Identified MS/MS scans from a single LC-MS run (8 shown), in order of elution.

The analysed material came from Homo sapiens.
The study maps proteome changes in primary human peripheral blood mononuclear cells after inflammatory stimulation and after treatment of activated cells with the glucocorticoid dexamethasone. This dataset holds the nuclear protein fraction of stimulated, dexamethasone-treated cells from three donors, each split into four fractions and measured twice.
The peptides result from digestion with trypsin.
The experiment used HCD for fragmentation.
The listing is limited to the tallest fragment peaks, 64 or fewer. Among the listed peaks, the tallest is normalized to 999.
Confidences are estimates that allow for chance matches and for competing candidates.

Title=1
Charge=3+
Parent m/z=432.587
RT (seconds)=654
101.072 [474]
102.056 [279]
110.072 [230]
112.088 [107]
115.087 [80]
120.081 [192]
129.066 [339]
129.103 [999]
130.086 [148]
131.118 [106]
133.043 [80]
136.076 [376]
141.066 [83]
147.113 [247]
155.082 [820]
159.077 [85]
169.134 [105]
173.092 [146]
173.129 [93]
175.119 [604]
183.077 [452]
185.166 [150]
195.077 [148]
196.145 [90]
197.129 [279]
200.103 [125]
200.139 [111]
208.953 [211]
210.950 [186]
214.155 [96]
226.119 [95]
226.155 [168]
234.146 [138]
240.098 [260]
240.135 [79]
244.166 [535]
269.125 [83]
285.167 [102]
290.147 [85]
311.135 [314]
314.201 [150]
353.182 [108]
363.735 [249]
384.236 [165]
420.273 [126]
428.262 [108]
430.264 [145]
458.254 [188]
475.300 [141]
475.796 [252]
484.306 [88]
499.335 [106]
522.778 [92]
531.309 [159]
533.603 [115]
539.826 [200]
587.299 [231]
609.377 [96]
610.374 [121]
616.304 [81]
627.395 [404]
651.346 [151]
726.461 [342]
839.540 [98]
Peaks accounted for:
  147.113 y1+
  244.166 y2+
  499.335 y4+
  627.395 y5+
  314.201 y5++
  726.461 y6+
  363.735 y6++
  839.540 y7+
  420.273 y7++
  484.306 y8++
  129.103 y1-H2O+
  130.086 y1-NH3+
  226.155 y2-H2O+
  475.796 y8-NH3++
  539.826 y9-NH3++
  183.077 b2-H2O+
  311.135 b3-H2O+
  651.346 b6-H2O+
  102.056 a1+
  173.092 a2+
  384.236 int(VQR)
  101.072 immonium Q
  112.088 immonium R-NH3
Matches: {"EAQQLVQRVPK": "99%"}
Observed mass: 1294.739 Da

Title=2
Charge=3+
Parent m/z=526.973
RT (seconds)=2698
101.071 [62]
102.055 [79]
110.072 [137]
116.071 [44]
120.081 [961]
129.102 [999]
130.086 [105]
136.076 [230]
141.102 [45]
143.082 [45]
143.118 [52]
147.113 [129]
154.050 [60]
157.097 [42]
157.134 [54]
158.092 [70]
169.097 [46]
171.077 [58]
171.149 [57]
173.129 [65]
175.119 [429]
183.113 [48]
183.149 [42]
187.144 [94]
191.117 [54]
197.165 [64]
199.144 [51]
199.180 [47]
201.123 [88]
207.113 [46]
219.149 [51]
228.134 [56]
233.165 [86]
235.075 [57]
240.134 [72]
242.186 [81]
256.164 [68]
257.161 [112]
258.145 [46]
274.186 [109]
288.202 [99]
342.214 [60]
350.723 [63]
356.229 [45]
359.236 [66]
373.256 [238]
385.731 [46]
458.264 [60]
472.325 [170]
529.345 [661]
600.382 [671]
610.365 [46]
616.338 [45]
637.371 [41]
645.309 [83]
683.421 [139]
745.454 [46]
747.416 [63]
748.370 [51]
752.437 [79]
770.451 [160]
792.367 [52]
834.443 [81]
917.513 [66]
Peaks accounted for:
  175.119 y1+
  274.186 y2+
  373.256 y3+
  472.325 y4+
  529.345 y5+
  600.382 y6+
  747.416 y7+
  834.443 y8+
  242.186 b2+
  745.454 b6+
  158.092 y1-NH3+
  257.161 y2-NH3+
  356.229 y3-NH3+
  683.421 y7-CH4SO+
  770.451 y8-CH4SO+
  917.513 y9-CH4SO+
  129.102 int(GV-CO)
  157.097 int(GV)
  171.149 int(VV-CO)
  199.144 int(VV)
  228.134 int(AGV)
  235.075 int(SM(+15.99))
  240.134 int(KE-H2O)
  256.164 int(GVV)
  258.145 int(KE)
  102.055 immonium E
  120.081 immonium F
Matches: {"KLKEVFSM(+15.99)AGVVVR": "99%"}
Observed mass: 1577.897 Da

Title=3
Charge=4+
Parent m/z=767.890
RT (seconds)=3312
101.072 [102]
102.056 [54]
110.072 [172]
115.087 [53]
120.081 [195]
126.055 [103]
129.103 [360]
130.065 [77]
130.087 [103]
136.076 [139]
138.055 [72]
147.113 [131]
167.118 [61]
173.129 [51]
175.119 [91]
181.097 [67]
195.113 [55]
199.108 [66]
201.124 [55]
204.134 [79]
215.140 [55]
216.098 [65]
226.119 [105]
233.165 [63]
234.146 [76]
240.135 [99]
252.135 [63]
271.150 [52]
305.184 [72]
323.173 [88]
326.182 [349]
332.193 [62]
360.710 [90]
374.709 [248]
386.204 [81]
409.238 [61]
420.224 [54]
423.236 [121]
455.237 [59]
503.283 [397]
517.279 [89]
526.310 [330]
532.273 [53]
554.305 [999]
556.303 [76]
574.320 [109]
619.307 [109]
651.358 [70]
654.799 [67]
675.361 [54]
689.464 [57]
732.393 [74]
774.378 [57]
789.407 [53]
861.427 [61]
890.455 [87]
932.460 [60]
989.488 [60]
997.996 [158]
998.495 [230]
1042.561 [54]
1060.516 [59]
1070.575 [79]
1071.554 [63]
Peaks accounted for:
  147.113 y1+
  204.134 y2+
  332.193 y4+
  532.273 y6+
  619.307 y7+
  732.393 y8+
  861.427 y9+
  932.460 y10+
  1060.516 y12+
  386.204 b3+
  423.236 b8++
  455.237 b13+++
  129.103 y1-H2O+
  130.087 y1-NH3+
  240.135 b2-H2O+
  774.378 b15-H2O++
  102.056 a1+
  101.072 immonium Q
  110.072 immonium H
Matches: {"EKQPPPPAHRGPADSLSTAAGAAELSAEGAGK": "90%"}
Observed mass: 3067.531 Da

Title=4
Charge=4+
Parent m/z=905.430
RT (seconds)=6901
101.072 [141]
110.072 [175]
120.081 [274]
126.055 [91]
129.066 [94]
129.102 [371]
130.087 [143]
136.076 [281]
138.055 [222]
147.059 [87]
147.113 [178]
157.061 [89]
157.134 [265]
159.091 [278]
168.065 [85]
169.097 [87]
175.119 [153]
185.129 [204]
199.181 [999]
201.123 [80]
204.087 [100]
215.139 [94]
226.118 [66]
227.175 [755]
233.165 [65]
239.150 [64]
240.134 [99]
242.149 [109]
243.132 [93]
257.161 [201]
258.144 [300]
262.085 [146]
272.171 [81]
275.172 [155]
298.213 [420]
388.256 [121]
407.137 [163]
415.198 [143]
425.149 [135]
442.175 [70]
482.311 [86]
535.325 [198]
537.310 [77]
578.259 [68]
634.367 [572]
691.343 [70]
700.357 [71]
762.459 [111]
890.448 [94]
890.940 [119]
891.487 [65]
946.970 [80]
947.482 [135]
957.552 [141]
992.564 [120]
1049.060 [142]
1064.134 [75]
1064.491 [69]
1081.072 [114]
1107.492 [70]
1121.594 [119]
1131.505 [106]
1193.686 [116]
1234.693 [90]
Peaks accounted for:
  147.113 y1+
  275.172 y2+
  388.256 y3+
  535.325 y4+
  762.459 y6+
  1107.492 y31+++
  227.175 b2+
  298.213 b3+
  129.102 y1-H2O+
  130.087 y1-NH3+
  257.161 y2-H2O+
  258.144 y2-NH3+
  199.181 a2+
  129.066 int(AG)
  157.134 int(LA-CO)
  185.129 int(LA)
  215.139 int(LE-CO)
  242.149 int(IQ)
  243.132 int(LE)
  101.072 immonium Q
  110.072 immonium H
  120.081 immonium F
  136.076 immonium Y
Matches: {"ILALESADGHGGC(+57.02)SAGNDIGPYGERDDQQVFIQK isolated at M+1": "85%"}
Observed mass: 3617.691 Da (M+1 peak)

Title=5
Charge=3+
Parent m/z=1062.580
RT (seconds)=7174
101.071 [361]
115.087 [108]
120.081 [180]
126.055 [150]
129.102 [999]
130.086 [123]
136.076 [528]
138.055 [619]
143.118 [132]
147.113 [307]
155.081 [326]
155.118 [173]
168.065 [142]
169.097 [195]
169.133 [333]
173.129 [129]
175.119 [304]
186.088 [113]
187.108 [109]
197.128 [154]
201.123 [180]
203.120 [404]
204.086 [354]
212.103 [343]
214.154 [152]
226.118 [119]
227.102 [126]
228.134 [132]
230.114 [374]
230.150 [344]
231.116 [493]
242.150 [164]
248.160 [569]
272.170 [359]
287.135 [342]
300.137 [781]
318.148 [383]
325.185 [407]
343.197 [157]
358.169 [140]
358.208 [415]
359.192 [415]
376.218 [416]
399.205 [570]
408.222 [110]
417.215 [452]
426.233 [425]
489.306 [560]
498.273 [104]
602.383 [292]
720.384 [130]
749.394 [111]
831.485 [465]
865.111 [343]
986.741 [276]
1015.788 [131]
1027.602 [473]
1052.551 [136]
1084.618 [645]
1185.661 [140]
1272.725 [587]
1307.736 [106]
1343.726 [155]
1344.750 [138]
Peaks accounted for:
  147.113 y1+
  248.160 y2+
  376.218 y3+
  489.306 y4+
  602.383 y5+
  831.485 y7+
  1027.602 y9+
  1084.618 y10+
  1185.661 y11+
  1272.725 y12+
  231.116 b2+
  318.148 b3+
  417.215 b4+
  129.102 y1-H2O+
  130.086 y1-NH3+
  230.150 y2-H2O+
  358.208 y3-H2O+
  359.192 y3-NH3+
  300.137 b3-H2O+
  399.205 b4-H2O+
  498.273 b5-H2O+
  720.384 b14-NH3++
  203.120 a2+
  155.081 int(GP)
  169.097 int(SV-H2O)
  169.133 int(PV-CO)
  173.129 int(VT-CO)
  186.088 int(GQ)
  187.108 int(SV)
  197.128 int(PV)
  201.123 int(VT)
  212.103 int(QT-H2O)
  214.154 int(QI-CO)
  228.134 int(VQ)
  230.114 int(QT)
  242.150 int(QI)
  287.135 int(TGQ)
  325.185 int(PVQ)
  343.197 int(TQI)
  358.169 int(TGQA)
  426.233 int(PVQT)
  101.071 immonium Q
Matches: {"VMSVVQTKPVQTSAVTGQASTGPVTQIIQTK isolated at M+1": "85%"}
Observed mass: 3184.718 Da (M+1 peak)

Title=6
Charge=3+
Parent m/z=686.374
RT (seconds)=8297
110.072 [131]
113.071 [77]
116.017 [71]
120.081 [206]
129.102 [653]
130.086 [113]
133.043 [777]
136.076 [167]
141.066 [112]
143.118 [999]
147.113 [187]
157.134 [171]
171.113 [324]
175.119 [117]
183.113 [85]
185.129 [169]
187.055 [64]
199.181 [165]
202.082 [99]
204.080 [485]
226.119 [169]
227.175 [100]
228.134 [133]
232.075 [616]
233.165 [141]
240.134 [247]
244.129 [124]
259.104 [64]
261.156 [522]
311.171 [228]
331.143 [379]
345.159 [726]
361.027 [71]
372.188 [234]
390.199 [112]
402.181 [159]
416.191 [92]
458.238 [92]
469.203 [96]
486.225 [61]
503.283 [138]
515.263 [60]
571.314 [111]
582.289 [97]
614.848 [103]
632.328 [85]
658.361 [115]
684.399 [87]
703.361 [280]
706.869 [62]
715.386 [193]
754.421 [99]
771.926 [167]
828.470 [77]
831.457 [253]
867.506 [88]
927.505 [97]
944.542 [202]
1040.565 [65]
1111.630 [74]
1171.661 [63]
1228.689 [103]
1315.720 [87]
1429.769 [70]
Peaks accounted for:
  147.113 y1+
  261.156 y2+
  390.199 y3+
  503.283 y4+
  632.328 y5+
  703.361 y6+
  831.457 y7+
  944.542 y8+
  1171.661 y11+
  1228.689 y12+
  614.848 y12++
  1315.720 y13+
  658.361 y13++
  1429.769 y14+
  715.386 y14++
  771.926 y15++
  828.470 y16++
  171.113 b2+
  331.143 b3+
  402.181 b4+
  515.263 b5+
  129.102 y1-H2O+
  130.086 y1-NH3+
  244.129 y2-NH3+
  372.188 y3-H2O+
  706.869 y14-NH3++
  143.118 a2+
  157.134 int(AL-CO)
  185.129 int(AL)
  199.181 int(LL-CO)
  202.082 int(NS)
  204.080 int(C(+57.02)A-CO)
  227.175 int(LL)
  228.134 int(LN)
  232.075 int(C(+57.02)A)
  259.104 int(NSG)
  345.159 int(C(+57.02)AL)
  133.043 immonium C(cam)
Matches: {"AVC(+57.02)ALLNSGGGIIKAEIENK": "99%"}
Observed mass: 2056.100 Da

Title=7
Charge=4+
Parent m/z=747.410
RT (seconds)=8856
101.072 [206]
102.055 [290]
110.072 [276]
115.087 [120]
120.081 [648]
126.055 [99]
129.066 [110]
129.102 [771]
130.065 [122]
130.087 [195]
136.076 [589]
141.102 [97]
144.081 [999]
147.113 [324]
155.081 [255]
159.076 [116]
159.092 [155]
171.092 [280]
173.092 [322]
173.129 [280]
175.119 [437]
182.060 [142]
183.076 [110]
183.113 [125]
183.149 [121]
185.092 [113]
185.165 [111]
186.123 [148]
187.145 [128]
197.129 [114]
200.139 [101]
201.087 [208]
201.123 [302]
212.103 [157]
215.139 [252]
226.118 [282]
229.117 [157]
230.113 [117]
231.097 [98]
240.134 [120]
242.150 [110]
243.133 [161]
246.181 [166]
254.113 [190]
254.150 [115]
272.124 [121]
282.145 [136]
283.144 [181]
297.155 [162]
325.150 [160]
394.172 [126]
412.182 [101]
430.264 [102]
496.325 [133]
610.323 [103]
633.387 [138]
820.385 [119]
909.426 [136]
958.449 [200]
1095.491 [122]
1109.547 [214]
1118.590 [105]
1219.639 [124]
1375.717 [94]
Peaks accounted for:
  147.113 y1+
  246.181 y2+
  496.325 y4+
  633.387 y5+
  1118.590 y9+
  1219.639 y10+
  610.323 y10++
  1375.717 y12+
  201.087 b2+
  272.124 b3+
  129.102 y1-H2O+
  130.087 y1-NH3+
  183.076 b2-H2O+
  254.113 b3-H2O+
  325.150 b4-H2O+
  412.182 b5-H2O+
  102.055 a1+
  173.092 a2+
  212.103 int(AAS-H2O)
  230.113 int(AAS)
  101.072 immonium Q
  110.072 immonium H
Matches: {"EAAASLSLTLQKEGVIGVTEEQVHHIVK": "90%"}
Observed mass: 2985.611 Da

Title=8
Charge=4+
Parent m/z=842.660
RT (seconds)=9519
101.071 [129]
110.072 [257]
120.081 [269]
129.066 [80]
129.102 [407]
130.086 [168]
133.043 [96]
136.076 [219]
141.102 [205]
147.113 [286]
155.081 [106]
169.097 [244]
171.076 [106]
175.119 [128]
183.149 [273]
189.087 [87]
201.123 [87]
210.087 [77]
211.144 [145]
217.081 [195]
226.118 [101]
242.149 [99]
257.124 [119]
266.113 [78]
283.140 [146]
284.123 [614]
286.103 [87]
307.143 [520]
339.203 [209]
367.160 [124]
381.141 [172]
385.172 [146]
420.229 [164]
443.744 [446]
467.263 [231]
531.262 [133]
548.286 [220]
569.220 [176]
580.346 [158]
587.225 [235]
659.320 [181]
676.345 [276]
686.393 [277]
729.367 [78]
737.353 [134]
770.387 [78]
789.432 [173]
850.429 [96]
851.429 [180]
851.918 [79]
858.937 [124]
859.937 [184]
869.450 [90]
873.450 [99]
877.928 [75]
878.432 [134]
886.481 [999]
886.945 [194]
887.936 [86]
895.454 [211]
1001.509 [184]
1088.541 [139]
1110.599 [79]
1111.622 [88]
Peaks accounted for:
  147.113 y1+
  307.143 y2+
  420.229 y3+
  548.286 y4+
  676.345 y5+
  789.432 y6+
  886.481 y7+
  443.744 y7++
  1001.509 y8+
  1088.541 y9+
  129.102 y1-H2O+
  130.086 y1-NH3+
  531.262 y4-NH3+
  659.320 y5-NH3+
  869.450 y7-NH3+
  226.118 int(GAP)
  284.123 int(PAD)
  339.203 int(PLQ)
  385.172 int(PADT)
  467.263 int(PLQQ)
  580.346 int(PLQQI)
  101.071 immonium Q
  110.072 immonium H
  133.043 immonium C(cam)
Matches: {"(+42.01)-M(+15.99)AQDLKDIIEHLNTSGAPADTSDPLQQIC(+57.02)K": "90%"}
Observed mass: 3366.611 Da